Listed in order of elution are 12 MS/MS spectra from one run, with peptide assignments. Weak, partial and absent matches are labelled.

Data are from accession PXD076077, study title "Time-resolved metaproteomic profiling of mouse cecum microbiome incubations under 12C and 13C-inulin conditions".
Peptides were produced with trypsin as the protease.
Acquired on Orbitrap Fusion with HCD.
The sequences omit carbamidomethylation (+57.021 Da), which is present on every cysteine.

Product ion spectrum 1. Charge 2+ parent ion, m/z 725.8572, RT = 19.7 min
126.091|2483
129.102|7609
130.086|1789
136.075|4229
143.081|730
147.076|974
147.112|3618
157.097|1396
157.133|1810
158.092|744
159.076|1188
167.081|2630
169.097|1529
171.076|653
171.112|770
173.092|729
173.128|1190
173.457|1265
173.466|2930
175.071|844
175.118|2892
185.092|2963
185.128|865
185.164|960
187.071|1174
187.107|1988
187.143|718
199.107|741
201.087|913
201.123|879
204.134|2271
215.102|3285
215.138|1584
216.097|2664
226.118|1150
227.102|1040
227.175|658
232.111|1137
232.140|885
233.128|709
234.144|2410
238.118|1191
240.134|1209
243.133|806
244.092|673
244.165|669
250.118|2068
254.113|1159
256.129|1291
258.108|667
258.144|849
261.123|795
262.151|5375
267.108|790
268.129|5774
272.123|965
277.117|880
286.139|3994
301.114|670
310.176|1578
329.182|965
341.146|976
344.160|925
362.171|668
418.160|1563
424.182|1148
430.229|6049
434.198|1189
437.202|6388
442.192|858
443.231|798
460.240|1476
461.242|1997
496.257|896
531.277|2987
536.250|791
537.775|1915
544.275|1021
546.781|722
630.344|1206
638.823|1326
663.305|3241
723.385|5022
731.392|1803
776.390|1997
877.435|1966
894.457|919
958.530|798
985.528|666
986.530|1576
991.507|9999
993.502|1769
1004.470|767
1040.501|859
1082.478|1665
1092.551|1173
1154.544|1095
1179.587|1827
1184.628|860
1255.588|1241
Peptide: SSPSTPYTVTPEGK (confidence 0.99)
PTMs: none; Elemental formula: C63H99N15O24; Precursor error: +0.8 ppm; Cleavages seen: 11 of 13; Precursor neutral mass: 1449.700 Da; Order not shown by the fragments: P11-E12
Annotation: y(1) +K = 147.112, y(2) +G = 204.134, y(4) +PE = 430.229, y(5) +T = 531.277, y(6) +V = 630.344, y(7) +T = 731.392, y(8) +Y = 894.457, y(9) +P = 991.507, y(9)^2+ = 496.257, y(10) +T = 1092.551, y(10)^2+ = 546.781, y(11) +S = 1179.587, y(12)^2+ +P = 638.823, b(2) +SS = 175.071, b(3) +P = 272.123, y(1)-H2O = 129.102, y(1)-NH3 = 130.086, y(2)-NH3 = 187.107, y(8)-NH3 = 877.435, y(10)-H2O^2+ = 537.775, b(3)-H2O = 254.113, b(4)-H2O = 341.146, b(5)-H2O = 442.192, a(2) = 147.076, int(PST-H2O) = 268.129, int(PST) = 286.139, int(TPY-H2O) = 344.160, int(TPY) = 362.171, int(PYTV) = 461.242, immonium Y = 136.075

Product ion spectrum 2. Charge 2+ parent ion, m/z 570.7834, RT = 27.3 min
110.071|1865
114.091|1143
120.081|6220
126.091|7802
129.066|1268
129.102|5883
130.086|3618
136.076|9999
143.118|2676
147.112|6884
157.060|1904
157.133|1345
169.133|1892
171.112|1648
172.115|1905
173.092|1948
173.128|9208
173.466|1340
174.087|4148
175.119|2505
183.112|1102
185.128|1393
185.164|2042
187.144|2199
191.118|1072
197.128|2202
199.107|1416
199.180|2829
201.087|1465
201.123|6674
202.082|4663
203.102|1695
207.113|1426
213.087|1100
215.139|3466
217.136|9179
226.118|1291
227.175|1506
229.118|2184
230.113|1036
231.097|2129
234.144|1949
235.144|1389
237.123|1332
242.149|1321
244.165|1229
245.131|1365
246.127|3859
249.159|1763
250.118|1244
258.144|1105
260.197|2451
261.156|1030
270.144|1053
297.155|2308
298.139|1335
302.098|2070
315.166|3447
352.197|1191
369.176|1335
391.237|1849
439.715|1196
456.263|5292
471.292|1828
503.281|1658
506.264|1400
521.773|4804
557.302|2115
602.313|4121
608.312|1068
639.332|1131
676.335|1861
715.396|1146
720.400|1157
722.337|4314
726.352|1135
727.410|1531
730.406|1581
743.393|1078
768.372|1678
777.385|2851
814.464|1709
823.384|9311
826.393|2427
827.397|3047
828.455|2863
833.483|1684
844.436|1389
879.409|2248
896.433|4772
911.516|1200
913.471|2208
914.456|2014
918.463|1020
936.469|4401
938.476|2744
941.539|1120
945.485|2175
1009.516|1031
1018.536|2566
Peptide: NSLTGLSM[Oxidation]GGGK selected as M+3 (confidence 0.40)
Precursor neutral mass: 1139.552 Da (M+3 peak)
Annotation: y(1) +K = 147.112, y(3) +GG = 261.156, y(8) = 722.337, y(9) +T = 823.384, y(10) +L = 936.469, b(2) +NS = 202.082, b(3) +L = 315.166, y(1)-H2O = 129.102, y(1)-NH3 = 130.086, y(10)-H2O = 918.463, b(3)-H2O = 297.155, b(3)-NH3 = 298.139, a(2) = 174.087

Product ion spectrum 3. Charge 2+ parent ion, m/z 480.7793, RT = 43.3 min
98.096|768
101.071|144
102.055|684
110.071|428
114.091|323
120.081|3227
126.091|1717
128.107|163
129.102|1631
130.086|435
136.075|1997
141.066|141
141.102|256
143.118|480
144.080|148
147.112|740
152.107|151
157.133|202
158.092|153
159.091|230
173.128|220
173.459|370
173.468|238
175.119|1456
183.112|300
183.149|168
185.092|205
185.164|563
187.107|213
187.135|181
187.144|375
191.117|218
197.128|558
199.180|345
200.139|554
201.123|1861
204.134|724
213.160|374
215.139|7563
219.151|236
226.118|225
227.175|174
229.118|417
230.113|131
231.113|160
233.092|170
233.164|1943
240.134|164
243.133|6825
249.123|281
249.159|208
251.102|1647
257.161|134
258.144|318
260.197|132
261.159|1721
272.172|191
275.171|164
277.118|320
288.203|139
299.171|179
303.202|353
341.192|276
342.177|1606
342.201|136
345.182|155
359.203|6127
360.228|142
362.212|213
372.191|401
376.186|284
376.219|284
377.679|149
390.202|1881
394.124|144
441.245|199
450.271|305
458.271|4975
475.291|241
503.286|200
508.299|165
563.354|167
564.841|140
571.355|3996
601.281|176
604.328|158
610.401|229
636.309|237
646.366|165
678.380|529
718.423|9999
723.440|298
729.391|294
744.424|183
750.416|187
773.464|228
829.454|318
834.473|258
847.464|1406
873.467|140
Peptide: LEFLVPSR (confidence 0.99)
PTMs: none; Elemental formula: C45H73N11O12; Precursor error: +0.0 ppm; Cleavages seen: 6 of 7; Precursor neutral mass: 959.544 Da; Order not shown by the fragments: P6-S7
Annotation: y(1) +R = 175.119, y(3) +PS = 359.203, y(4) +V = 458.271, y(5) +L = 571.355, y(6) +F = 718.423, y(7) +E = 847.464, b(2) +LE = 243.133, b(3) +F = 390.202, b(4) +L = 503.286, y(1)-NH3 = 158.092, y(3)-H2O = 341.192, y(3)-NH3 = 342.177, y(4)-NH3 = 441.245, y(7)-H2O = 829.454, b(3)-H2O = 372.191, a(2) = 215.139, a(4) = 475.291, int(PS) = 185.092, int(LV-CO) = 185.164, int(VP) = 197.128, int(LV) = 213.160, int(FL-CO) = 233.164, int(EF-CO) = 249.123, int(FL) = 261.159, int(EF) = 277.118, int(FLV) = 360.228, immonium E = 102.055, immonium F = 120.081

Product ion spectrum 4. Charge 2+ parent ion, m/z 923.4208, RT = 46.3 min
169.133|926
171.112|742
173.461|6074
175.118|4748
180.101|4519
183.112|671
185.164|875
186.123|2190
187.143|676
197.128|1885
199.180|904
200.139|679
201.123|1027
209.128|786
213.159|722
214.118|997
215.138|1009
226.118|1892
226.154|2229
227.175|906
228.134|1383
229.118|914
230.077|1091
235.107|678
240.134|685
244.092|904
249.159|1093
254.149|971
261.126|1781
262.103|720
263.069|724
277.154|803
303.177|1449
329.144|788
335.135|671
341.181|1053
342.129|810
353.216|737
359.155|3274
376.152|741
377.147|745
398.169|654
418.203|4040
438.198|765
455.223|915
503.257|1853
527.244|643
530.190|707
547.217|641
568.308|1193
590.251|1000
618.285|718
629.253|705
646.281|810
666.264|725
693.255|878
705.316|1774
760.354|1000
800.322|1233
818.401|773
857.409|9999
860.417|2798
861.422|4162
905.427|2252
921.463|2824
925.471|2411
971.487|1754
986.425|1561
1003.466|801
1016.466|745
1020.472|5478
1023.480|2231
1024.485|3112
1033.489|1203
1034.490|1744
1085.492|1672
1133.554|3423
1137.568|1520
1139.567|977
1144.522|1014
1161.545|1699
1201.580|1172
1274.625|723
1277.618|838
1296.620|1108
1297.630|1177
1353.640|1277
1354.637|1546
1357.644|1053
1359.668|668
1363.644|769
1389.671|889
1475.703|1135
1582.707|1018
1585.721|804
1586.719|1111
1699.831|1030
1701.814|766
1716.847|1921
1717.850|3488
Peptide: LM[Oxidation]DNGYIYPGLGDAGDR selected as M+3 (confidence 0.99)
PTMs: oxidation on M2; Elemental formula: C79H119N21O28S; Cleavages seen: 11 of 16; Precursor neutral mass: 1844.827 Da (M+3 peak); Order not shown by the fragments: L1-M2, G10-L11, G12-D13, A14-D16
Annotation: y(1) +R = 175.118, y(4) +AGD = 418.203, y(6) +GD = 590.251, y(8) +GL = 760.354, y(9) +P = 857.409, y(10) +Y = 1020.472, y(11) +I = 1133.554, y(12) +Y = 1296.620, y(13) +G = 1353.640, y(15) +DN = 1582.707, b(2) +LM[Oxidation] = 261.126, b(3) +D = 376.152, b(5) +NG = 547.217, b(8) +YIY = 986.425, b(2)-CH4SO = 197.128, b(5)-NH3 = 530.190, b(6)-CH4SO = 646.281, b(6)-NH3 = 693.255, int(GLG) = 228.134, int(GDA) = 244.092, int(NGY) = 335.135, y(12) isotope = 1297.630, y(13) isotope = 1354.637

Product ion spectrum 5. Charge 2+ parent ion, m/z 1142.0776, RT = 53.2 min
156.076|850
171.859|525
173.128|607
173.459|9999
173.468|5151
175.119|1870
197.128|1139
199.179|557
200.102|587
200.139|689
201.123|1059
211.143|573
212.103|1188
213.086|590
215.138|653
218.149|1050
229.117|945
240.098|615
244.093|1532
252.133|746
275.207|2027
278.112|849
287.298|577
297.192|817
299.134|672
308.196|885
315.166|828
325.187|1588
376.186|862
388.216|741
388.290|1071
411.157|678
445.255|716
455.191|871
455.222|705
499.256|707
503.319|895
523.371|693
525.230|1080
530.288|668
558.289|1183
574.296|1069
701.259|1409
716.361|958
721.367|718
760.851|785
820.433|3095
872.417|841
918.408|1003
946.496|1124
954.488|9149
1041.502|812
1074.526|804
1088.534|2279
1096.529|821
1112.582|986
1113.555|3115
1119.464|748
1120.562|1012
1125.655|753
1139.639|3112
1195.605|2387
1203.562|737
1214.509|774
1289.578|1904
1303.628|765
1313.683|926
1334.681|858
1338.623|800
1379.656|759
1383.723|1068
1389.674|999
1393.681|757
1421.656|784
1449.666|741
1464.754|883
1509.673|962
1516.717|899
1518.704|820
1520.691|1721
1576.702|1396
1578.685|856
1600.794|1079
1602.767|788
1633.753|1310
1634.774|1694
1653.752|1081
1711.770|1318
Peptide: FLDPPLHEFVPTEEEDIKK (confidence 0.80)
Precursor neutral mass: 2282.141 Da
Annotation: y(2) +KK = 275.207, y(3) +I = 388.290, y(4) +D = 503.319, y(9) = 1088.534, y(11) +FV = 1334.681, y(13) +HE = 1600.794, y(16)^2+ +PPL = 954.488, b(3) +FLD = 376.186, b(7) = 820.433, b(10) +EFV = 1195.605, b(4)-H2O = 455.222, int(PPL) = 308.196, int(PPLH) = 445.255, int(PPLHE) = 574.296, int(PTEEED) = 701.259, int(PPLHEF) = 721.367

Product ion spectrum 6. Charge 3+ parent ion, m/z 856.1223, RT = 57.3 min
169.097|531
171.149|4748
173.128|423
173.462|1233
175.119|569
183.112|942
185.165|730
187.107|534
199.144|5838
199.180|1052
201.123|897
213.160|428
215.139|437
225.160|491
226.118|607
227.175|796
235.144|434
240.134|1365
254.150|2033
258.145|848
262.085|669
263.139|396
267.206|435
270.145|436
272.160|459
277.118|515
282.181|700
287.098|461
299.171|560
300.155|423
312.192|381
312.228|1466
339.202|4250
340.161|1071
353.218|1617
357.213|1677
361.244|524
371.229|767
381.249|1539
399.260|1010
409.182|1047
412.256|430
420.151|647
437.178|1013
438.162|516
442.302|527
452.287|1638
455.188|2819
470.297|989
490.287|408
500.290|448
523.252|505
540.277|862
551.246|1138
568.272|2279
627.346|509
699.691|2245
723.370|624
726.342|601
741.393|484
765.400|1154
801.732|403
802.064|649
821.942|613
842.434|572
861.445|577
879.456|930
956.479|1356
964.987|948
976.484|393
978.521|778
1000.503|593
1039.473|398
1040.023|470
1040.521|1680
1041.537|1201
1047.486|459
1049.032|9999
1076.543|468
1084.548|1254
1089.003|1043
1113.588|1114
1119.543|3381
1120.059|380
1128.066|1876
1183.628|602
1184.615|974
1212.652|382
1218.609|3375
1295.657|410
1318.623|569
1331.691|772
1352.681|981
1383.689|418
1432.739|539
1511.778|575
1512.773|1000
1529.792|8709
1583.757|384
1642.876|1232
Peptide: unknown
Precursor neutral mass: 2565.345 Da

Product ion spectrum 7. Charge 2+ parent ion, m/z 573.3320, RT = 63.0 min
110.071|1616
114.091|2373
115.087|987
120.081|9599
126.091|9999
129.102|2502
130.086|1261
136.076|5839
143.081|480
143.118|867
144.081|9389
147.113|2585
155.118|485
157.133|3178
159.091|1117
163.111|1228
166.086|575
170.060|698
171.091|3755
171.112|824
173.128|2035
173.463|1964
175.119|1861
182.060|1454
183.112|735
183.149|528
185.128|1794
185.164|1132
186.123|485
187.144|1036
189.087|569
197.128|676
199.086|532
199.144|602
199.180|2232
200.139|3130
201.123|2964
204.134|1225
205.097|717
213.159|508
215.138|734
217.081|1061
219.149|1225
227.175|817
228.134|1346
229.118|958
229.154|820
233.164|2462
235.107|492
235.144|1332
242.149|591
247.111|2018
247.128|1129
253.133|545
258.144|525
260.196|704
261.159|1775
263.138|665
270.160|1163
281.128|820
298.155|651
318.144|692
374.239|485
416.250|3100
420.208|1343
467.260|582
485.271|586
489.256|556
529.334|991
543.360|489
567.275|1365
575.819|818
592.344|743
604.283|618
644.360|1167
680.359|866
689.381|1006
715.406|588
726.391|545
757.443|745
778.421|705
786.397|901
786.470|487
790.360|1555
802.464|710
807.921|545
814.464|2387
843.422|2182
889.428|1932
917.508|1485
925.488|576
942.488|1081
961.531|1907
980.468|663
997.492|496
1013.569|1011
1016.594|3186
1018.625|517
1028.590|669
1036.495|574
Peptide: ALFGLDIPATK (confidence 0.98)
PTMs: none; Elemental formula: C54H88N12O15; Precursor error: +0.2 ppm; Cleavages seen: 7 of 10; Precursor neutral mass: 1144.649 Da; Order not shown by the fragments: A1-L2, P8-T10
Annotation: y(1) +K = 147.113, y(4) +PAT = 416.250, y(5) +I = 529.334, y(6) +D = 644.360, y(7) +L = 757.443, y(8) +G = 814.464, y(9) +F = 961.531, b(2) +AL = 185.128, y(1)-H2O = 129.102, y(1)-NH3 = 130.086, a(2) = 157.133, immonium F = 120.081

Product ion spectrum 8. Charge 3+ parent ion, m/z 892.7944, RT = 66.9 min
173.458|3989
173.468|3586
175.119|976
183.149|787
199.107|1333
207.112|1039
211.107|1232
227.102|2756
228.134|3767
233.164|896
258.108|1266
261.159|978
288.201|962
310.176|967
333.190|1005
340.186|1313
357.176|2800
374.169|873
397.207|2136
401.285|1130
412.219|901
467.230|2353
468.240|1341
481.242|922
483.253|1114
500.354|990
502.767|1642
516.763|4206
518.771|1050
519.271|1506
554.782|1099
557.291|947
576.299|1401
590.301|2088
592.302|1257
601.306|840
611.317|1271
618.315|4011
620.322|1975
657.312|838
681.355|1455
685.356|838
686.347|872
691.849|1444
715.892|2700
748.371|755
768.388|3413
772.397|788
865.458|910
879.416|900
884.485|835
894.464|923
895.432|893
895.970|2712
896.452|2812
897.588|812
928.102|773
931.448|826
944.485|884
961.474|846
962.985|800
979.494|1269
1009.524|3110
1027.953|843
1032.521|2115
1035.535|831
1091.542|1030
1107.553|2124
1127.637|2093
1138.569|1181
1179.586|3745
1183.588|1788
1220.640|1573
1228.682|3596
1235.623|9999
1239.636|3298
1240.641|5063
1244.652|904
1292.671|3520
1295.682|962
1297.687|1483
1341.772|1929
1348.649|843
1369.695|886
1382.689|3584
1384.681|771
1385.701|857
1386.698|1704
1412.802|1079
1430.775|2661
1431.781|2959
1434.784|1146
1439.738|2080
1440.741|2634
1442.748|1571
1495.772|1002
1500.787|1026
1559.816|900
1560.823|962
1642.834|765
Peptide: APGSAVAGHANVFIFPELQSGNISYK selected as M+2 (confidence 0.99)
PTMs: none; Elemental formula: C122H184N32O36; Cleavages seen: 15 of 25; Precursor neutral mass: 2675.361 Da (M+2 peak); Order not shown by the fragments: A1-V6, A7-G8, A10-N11, G21-I23, Y25-K26
Annotation: y(2) +YK = 310.176, y(3) +S = 397.207, y(3)^2+ = 199.107, y(6) +GNI = 681.355, y(7) +S = 768.388, y(8) +Q = 896.452, y(9) +L = 1009.524, y(10) +E = 1138.569, y(11) +P = 1235.623, y(11)^2+ = 618.315, y(12) +F = 1382.689, y(12)^2+ = 691.849, y(13) +I = 1495.772, y(14) +F = 1642.834, b(6) = 483.253, b(8) +AG = 611.317, b(9) +H = 748.371, b(11)^2+ +AN = 467.230, b(12) +V = 1032.521, b(12)^2+ = 516.763, b(13) +F = 1179.586, b(13)^2+ = 590.301, b(14) +I = 1292.671, b(15) +F = 1439.738, y(8)-NH3 = 879.416, int(VAG) = 228.134, int(PEL) = 340.186, int(FPE) = 374.169, int(PGSAV) = 412.219, b(15) isotope = 1440.741

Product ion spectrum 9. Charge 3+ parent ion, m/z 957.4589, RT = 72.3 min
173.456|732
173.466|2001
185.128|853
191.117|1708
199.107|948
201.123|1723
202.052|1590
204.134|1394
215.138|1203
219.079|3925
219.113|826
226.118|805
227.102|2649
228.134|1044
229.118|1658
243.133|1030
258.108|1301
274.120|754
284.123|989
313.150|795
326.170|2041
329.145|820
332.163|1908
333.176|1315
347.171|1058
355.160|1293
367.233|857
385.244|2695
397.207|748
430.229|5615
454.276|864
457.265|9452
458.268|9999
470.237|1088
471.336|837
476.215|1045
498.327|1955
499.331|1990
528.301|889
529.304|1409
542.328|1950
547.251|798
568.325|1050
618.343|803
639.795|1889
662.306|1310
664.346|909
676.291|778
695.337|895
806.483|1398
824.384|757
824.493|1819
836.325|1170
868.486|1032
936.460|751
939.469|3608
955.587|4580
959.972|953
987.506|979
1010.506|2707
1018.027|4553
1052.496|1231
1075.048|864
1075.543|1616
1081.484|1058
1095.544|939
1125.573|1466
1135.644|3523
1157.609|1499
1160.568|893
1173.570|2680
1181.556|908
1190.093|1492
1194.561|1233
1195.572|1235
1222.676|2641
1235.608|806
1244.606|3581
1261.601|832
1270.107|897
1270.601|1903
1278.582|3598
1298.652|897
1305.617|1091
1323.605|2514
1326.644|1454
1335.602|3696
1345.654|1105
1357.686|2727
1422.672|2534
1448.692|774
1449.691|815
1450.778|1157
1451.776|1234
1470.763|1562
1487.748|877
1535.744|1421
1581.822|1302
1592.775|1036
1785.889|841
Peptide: AM[Oxidation]LCETNPQEVMDLSPVAHLATIEGK (confidence 0.99)
PTMs: oxidation on M2; Elemental formula: C121H200N32O42S3; Precursor error: -3.9 ppm; Cleavages seen: 14 of 25; Precursor neutral mass: 2869.355 Da; Order not shown by the fragments: A1-M2, P8-V11, D13-L14, P16-A18, H19-L20, A21-I23, G25-K26
Annotation: y(2) +GK = 204.134, y(3) +E = 333.176, y(6) +ATI = 618.343, y(8) +HL = 868.486, y(11) +PVA = 1135.644, y(11)^2+ = 568.325, y(12) +S = 1222.676, y(14) +DL = 1450.778, y(15) +M = 1581.822, y(19)^2+ = 1018.027, y(20)^2+ +N = 1075.048, y(21)^2+ +T = 1125.573, y(22)^2+ +E = 1190.093, y(23)^2+ +C = 1270.107, y(24)^2+ +L = 1326.644, b(2) +AM[Oxidation] = 219.079, b(3) +L = 332.163, b(7) = 836.325, y(23)-NH3^2+ = 1261.601, y(20)^2+ isotope = 1075.543, y(23)^2+ isotope = 1270.601, y(14) isotope = 1451.776

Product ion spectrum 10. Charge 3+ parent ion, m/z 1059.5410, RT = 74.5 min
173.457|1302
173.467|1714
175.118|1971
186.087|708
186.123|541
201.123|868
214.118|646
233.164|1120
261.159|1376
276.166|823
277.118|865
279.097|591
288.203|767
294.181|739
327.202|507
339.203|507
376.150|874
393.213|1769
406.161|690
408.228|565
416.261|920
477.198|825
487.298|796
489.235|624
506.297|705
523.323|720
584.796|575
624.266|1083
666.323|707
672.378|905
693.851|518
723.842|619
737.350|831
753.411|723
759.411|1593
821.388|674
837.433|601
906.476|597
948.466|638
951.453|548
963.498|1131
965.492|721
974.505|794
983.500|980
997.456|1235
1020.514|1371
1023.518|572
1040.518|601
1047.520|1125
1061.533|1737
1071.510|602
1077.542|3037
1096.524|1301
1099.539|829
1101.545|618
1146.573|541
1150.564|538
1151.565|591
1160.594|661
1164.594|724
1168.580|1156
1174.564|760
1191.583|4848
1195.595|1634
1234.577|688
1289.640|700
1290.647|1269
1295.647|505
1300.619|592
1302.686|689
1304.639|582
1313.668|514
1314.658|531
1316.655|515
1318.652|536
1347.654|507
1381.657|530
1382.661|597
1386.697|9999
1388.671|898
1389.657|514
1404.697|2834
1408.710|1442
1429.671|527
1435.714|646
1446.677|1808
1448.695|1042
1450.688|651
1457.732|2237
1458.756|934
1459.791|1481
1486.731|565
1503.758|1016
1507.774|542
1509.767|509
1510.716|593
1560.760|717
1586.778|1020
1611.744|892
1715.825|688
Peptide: QPLALTETEGQYDILVNVNGGGFSGQAGAIR selected as M+1 (confidence 0.99)
PTMs: none; Elemental formula: C138H219N39O47; Cleavages seen: 21 of 30; Precursor neutral mass: 3175.601 Da (M+1 peak); Order not shown by the fragments: Q1-L3, A4-L5, T6-E7, T8-E9, Y12-D13, G25-Q26, G28-A29
Annotation: y(1) +R = 175.118, y(2) +I = 288.203, y(4) +GA = 416.261, y(5) +A = 487.298, y(7) +GQ = 672.378, y(8) +S = 759.411, y(9) +F = 906.476, y(10) +G = 963.498, y(11) +G = 1020.514, y(12) +G = 1077.542, y(13) +N = 1191.583, y(14) +V = 1290.647, y(15) +N = 1404.697, y(16) +V = 1503.758, b(3) +QPL = 339.203, b(5) +AL = 523.323, b(7) +TE = 753.411, b(9) +TE = 983.500, b(10) +G = 1040.518, b(11) +Q = 1168.580, b(13) +YD = 1446.677, y(13)-NH3 = 1174.564, y(15)-H2O = 1386.697, y(15)-H2O^2+ = 693.851, y(16)-NH3 = 1486.731, b(4)-NH3 = 393.213, b(5)-NH3 = 506.297, b(8)-NH3 = 837.433, b(9)-H2O = 965.492, b(11)-H2O = 1150.564, b(11)-NH3 = 1151.565, int(GQ) = 186.087, int(VN-CO) = 186.123, int(VN) = 214.118, int(YD) = 279.097, int(LVN) = 327.202

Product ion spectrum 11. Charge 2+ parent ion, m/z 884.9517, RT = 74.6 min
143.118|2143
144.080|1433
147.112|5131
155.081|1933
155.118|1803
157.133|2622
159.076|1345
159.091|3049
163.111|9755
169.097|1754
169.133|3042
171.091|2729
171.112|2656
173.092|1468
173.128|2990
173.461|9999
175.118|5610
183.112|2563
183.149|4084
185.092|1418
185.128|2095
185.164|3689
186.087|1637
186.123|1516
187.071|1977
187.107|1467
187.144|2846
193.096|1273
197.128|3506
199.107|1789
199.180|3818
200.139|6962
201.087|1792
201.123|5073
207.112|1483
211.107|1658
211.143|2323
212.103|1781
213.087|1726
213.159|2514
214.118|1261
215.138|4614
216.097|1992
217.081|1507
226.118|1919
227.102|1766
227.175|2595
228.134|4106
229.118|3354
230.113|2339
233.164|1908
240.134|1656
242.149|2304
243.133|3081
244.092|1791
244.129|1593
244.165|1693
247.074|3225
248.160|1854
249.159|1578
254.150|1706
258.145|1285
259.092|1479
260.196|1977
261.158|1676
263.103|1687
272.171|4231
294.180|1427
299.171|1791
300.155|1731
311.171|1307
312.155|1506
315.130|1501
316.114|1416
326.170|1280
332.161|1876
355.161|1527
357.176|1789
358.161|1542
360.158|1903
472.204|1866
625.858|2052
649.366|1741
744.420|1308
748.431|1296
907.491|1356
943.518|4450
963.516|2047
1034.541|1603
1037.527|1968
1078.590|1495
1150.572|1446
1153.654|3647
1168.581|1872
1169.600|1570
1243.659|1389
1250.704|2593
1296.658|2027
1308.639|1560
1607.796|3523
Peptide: unassigned
Precursor neutral mass: 1767.889 Da

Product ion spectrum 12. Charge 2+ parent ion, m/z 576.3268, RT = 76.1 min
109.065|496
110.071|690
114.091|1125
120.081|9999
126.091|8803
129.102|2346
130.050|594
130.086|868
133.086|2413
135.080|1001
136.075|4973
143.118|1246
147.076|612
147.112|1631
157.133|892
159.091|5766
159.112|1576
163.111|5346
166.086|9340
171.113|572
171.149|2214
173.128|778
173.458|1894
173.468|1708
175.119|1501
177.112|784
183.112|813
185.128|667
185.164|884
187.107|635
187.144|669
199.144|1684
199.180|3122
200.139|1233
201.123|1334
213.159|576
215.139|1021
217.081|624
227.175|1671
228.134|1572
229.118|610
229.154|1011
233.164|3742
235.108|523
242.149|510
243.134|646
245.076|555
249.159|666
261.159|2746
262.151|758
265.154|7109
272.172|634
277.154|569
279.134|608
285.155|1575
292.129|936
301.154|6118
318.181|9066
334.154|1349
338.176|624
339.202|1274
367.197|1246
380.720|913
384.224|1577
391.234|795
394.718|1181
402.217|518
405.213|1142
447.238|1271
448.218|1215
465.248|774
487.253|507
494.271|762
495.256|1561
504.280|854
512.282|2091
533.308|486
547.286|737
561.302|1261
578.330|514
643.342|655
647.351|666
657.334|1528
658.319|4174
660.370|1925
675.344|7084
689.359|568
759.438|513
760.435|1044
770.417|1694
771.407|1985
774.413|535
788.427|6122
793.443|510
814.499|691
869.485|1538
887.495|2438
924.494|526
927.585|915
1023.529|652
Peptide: QVGVQYIVVF (confidence 0.99)
PTMs: none; Elemental formula: C56H86N12O14; Precursor error: +0.3 ppm; Cleavages seen: 8 of 9; Precursor neutral mass: 1150.639 Da; Order not shown by the fragments: Q1-V2
Annotation: y(1) +F = 166.086, y(2) +V = 265.154, b(2) +QV = 228.134, b(3) +G = 285.155, b(4) +V = 384.224, b(5) +Q = 512.282, b(6) +Y = 675.344, b(7) +I = 788.427, b(8) +V = 887.495, b(4)-NH3 = 367.197, b(5)-H2O = 494.271, b(5)-NH3 = 495.256, b(6)-H2O = 657.334, b(6)-NH3 = 658.319, b(7)-H2O = 770.417, b(7)-NH3 = 771.407, b(8)-H2O = 869.485, a(2) = 200.139, a(6) = 647.351, a(7) = 760.435, int(QYI) = 405.213, int(GVQY) = 448.218, int(VQYI) = 504.280, immonium F = 120.081, immonium Y = 136.075